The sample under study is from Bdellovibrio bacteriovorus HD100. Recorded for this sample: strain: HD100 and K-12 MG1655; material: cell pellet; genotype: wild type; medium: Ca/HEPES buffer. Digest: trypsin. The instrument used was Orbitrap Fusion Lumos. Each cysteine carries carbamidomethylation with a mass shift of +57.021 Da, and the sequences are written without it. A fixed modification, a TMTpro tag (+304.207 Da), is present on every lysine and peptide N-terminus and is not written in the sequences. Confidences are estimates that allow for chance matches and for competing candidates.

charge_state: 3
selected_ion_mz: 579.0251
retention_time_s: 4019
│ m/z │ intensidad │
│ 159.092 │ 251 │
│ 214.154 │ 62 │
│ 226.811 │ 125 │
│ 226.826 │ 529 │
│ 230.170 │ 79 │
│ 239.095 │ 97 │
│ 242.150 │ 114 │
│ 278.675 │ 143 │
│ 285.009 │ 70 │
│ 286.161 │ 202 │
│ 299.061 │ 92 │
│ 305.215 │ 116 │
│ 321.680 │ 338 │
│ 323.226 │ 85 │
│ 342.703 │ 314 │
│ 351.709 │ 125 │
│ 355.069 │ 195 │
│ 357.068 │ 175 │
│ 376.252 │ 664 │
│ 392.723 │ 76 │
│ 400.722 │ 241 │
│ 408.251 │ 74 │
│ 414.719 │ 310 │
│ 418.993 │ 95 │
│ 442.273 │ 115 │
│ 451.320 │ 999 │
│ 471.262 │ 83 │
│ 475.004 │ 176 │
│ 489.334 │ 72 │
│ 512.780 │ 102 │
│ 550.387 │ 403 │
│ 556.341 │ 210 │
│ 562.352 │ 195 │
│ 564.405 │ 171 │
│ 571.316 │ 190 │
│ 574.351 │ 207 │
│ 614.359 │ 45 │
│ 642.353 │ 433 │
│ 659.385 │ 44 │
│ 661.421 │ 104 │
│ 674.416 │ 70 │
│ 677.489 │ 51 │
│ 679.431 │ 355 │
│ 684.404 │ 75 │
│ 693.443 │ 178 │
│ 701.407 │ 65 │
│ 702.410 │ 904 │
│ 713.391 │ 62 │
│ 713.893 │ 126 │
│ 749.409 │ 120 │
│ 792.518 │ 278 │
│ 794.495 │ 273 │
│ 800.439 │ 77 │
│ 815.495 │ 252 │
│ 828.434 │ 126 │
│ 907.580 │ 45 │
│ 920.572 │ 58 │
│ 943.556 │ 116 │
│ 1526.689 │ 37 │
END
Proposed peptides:
- APTQLQIEVK (confident, 99%)
Modifications: only the fixed ones
Molecular formula: C66[13C]14H137N15[15N]4O22
Mass error: -0.1 ppm
Share of listed intensity explained: 44%
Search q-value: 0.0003
From protein: Putative phosphodiesterase (glpQ, Q6MN75)
Residues: 92-101
Stretches of unproven order: P2-T3
Peak identities:
214.154	internal-QL-CO
242.150	internal-QL
305.215	tag ion
376.252	b1
451.320	y1
550.387	y2
556.341	b3-H2O
574.351	b3
661.421	y3-H2O
674.416	a4
679.431	y3
684.404	b4-H2O
702.410	b4
792.518	y4
815.495	b5
920.572	y5
943.556	b6
Probable second peptide in the scan: HEAWITLEK (3+), giving b2 571.316, b3 642.353, y3 693.443, y4 794.495, b4 828.434, y5 907.580